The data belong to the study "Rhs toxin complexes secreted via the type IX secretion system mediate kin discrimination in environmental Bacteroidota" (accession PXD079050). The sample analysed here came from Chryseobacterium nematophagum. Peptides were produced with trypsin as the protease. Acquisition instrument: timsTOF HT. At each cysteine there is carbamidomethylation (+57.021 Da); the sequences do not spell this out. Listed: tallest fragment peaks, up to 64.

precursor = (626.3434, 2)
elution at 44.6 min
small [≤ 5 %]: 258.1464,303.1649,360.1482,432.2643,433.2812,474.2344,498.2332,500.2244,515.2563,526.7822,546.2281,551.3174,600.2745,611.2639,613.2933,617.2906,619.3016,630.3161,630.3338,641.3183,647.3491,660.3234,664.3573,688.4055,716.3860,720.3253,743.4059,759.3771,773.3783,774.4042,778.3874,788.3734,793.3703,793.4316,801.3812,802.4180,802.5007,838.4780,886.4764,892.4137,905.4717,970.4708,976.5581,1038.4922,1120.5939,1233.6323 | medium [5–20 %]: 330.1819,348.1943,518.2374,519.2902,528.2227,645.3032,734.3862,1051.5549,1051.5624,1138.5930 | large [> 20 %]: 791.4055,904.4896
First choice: LSFIGSQSWVK, 99%
Chemical formula: C59H90N14O16
Theoretical neutral mass: 1250.6659 Da
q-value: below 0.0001
Protein: Thiol-activated cytolysin (D1632_06860, A0A3M7LD21)
Position in protein: 233-243
Labelled peaks: y3 (432.2643), y4 (519.2902), y5 (647.3491), y6 (734.3862), y7 (791.4055), y8 (904.4896), y9 (1051.5549), y10 (1138.5930), b3 (348.1943), y5-NH3 (630.3161), y6-H2O (716.3860), y8-H2O (886.4764), y10-H2O (1120.5939), b3-H2O (330.1819), b8-H2O (802.4180), IGS internal (258.1464)